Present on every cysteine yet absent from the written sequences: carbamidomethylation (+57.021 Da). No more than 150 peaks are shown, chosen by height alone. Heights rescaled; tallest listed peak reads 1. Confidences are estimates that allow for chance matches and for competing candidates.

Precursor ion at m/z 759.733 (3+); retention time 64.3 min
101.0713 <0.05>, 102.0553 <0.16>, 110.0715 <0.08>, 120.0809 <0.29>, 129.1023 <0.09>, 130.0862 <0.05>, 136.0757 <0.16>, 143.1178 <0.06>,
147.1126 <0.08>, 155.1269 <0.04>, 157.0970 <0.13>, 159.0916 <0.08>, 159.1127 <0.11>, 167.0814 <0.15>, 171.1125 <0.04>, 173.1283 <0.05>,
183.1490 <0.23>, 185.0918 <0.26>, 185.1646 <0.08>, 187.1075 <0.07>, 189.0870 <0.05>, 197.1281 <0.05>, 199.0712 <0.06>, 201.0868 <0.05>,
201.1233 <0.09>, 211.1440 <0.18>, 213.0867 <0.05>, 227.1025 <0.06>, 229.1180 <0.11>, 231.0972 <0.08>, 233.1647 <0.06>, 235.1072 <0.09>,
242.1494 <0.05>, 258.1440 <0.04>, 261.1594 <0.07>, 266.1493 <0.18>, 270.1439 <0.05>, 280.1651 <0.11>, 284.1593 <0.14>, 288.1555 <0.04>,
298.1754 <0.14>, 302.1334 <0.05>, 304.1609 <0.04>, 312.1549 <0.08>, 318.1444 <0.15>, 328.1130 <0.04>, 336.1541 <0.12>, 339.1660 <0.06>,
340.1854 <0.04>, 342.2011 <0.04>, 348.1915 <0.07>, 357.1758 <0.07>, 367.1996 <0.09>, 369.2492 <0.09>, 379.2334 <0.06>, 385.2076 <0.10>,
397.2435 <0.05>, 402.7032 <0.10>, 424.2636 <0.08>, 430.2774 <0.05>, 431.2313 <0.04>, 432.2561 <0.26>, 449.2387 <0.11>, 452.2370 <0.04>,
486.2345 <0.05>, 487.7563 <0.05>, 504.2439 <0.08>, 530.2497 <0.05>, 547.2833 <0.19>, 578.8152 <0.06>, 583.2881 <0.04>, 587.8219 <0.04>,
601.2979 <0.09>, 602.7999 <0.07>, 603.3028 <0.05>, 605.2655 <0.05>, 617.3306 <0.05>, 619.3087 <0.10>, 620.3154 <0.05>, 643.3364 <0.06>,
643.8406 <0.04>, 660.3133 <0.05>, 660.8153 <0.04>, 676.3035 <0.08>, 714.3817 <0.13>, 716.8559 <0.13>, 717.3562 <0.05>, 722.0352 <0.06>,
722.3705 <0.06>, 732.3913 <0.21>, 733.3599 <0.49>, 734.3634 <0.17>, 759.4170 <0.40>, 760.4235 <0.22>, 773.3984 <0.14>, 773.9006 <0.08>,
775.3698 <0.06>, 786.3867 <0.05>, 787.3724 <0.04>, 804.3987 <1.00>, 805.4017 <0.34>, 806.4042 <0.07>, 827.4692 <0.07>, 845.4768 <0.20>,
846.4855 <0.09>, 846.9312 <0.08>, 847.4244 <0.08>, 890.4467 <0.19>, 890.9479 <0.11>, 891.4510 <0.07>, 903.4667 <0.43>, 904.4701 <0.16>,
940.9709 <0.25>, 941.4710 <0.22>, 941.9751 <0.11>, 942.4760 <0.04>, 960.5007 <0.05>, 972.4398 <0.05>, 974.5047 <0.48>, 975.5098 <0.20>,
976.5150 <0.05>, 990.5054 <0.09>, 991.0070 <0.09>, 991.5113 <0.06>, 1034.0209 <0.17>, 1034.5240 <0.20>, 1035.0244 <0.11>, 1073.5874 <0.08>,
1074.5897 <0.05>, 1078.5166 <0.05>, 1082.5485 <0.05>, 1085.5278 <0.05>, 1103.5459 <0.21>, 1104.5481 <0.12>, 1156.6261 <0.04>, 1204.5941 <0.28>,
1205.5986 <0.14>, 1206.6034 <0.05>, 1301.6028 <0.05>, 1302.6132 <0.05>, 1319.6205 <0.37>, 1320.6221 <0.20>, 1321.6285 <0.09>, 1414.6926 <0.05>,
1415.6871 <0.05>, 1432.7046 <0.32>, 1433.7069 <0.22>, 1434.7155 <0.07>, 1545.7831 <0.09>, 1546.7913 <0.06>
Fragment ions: y1 +K 147.1126 | y3 +RE 432.2561 | y4 +D 547.2833 | y5 +W 733.3599 | y6 +A 804.3987 | y6 2+ 402.7032 | y7 +V 903.4667 | y7 2+ 452.2370 | y8 +A 974.5047 | y8 2+ 487.7563 | y9 +E 1103.5459 | y10 +T 1204.5941 | y10 2+ 602.7999 | y11 +D 1319.6205 | y11 2+ 660.3133 | y12 +L 1432.7046 | y12 2+ 716.8559 | y13 +I 1545.7831 | y13 2+ 773.3984 | y14 2+ +F 846.9312 | y15 2+ +S 890.4467 | y16 2+ +T 940.9709 | y17 2+ +V 990.5054 | y18 2+ +S 1034.0209 | y19 2+ +P 1082.5485 | y19 3+ 722.0352 | b2 +LP 211.1440 | b3 +S 298.1754 | b4 +V 397.2435 | b7 +TSF 732.3913 | b8 +I 845.4768 | b10 +LD 1073.5874 | y1-H2O 129.1023 | y1-NH3 130.0862 | y2-H2O 258.1440 | y6-H2O 786.3867 | y6-NH3 787.3724 | y9-H2O 1085.5278 | y11-H2O 1301.6028 | y12-H2O 1414.6926 | b3-H2O 280.1651 | b4-H2O 379.2334 | b7-H2O 714.3817 | b8-H2O 827.4692 | b11-H2O 1156.6261 | a2 183.1490 | a4 369.2492 | internal AV-CO 143.1178 | internal PS-CO 157.0970 | internal SV-CO 159.1127 | internal PS-H2O 167.0814 | internal AV 171.1125 | internal VT-CO 173.1283 | internal PS 185.0918 | internal SV 187.1075 | internal TS 189.0870 | internal EA 201.0868 | internal VT 201.1233 | internal TE-H2O 213.0867 | internal LD 229.1180 | internal TE 231.0972 | internal FI-CO 233.1647 | internal SF 235.1072 | internal AVA 242.1494 | internal FI 261.1594 | internal PSV-H2O 266.1493 | internal SVT-H2O 270.1439 | internal PSV 284.1593 | internal SVT 288.1555 | internal TEA 302.1334 | internal TSF-H2O 318.1444 | internal TSF 336.1541 | internal ILD 342.2011 | internal SFI 348.1915 | internal PSVT 385.2076 | internal TSFI 449.2387 | internal PSVTSF 619.3087 | imm E 102.0553 | imm F 120.0809 | imm W 159.0916 | y10 2+ isotope 603.3028 | internal PSVTSF isotope 620.3154 | y11 2+ isotope 660.8153 | y12 2+ isotope 717.3562 | y19 3+ isotope 722.3705 | y5 isotope 734.3634 | y13 2+ isotope 773.9006 | y6 isotope 805.4017 | y6 2nd isotope 806.4042 | b8 isotope 846.4855 | y15 2+ isotope 890.9479 | y15 2+ 2nd isotope 891.4510 | y7 isotope 904.4701 | y16 2+ isotope 941.4710 | y16 2+ 2nd isotope 941.9751 | y16 2+ 3rd isotope 942.4760 | y8 isotope 975.5098 | y8 2nd isotope 976.5150 | y17 2+ isotope 991.0070 | y17 2+ 2nd isotope 991.5113 | y18 2+ isotope 1034.5240 | y18 2+ 2nd isotope 1035.0244 | b10 isotope 1074.5897 | y9 isotope 1104.5481 | y10 isotope 1205.5986 | y10 2nd isotope 1206.6034 | y11-H2O isotope 1302.6132 | y11 isotope 1320.6221 | y11 2nd isotope 1321.6285 | y12-H2O isotope 1415.6871 | y12 isotope 1433.7069 | y12 2nd isotope 1434.7155 | y13 isotope 1546.7913
Peptide call: LPSVTSFILDTEAVAWDREK (99%)
Modified residues: none | Formula: C103H161N25O33 | Matched intensity: 84% | Source protein: DNA ligase 1 (LIG1, P18858) | Protein positions: 610-629 | Protein's organism: Homo sapiens | Residues the ladder does not order: R18-E19

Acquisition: Sample: Homo sapiens. Experimental condition: strain: HEK293; material: cells; extract: total proteome; method: SILAC labelling; fraction: 02. The protein sample was treated with trypsin for digestion. Peptide fragmentation: HCD.